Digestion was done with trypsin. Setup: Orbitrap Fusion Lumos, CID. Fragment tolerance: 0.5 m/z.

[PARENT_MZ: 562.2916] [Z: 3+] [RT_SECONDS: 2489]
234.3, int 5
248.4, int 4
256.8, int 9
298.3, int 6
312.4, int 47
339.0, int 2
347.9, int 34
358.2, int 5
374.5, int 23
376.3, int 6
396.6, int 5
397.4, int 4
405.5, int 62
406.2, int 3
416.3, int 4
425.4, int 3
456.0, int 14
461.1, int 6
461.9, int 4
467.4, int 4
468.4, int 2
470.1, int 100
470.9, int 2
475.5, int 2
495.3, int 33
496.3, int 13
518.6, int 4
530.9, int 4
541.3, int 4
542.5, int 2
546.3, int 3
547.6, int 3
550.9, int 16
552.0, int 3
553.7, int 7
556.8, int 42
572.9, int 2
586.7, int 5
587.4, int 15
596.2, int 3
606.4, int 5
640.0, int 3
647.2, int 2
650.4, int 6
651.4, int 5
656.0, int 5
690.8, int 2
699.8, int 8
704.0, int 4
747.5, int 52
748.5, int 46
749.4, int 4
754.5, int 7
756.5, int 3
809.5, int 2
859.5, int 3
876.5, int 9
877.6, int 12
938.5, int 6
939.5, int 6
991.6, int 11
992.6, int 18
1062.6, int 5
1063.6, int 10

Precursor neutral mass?
Evaluating 3 × (m/z − 1.00728) gives 1683.853 Da.

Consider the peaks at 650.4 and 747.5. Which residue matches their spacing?
The gap comes to 97.1. The residue that fits is proline (P), residue mass 97.1.

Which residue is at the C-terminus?
Arginine, written R.

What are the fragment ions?
312.4: b4²⁺, 347.9: b5²⁺, 358.2: b2, 374.5: y6²⁺, 405.5: b6²⁺, 416.3: y3, 467.4: a3, 470.1: b7²⁺, 495.3: b3, 546.3: y4-NH3, 606.4: b4-NH3, 650.4: y5, 747.5: y6, 809.5: b6, 859.5: y7-NH3, 876.5: y7, 938.5: b7, 991.6: y8, 1062.6: y9

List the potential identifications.
[TMT6plex]-AGHQADEPSFQIR (confidence 99%)

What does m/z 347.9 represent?
The peak at m/z 347.9 is assigned to b5²⁺, which represents the first 5 residues (AGHQA), charge 2+.

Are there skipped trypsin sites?
Missed sites: 0.

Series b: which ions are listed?
b2, b3, b4, b5, b6 and b7.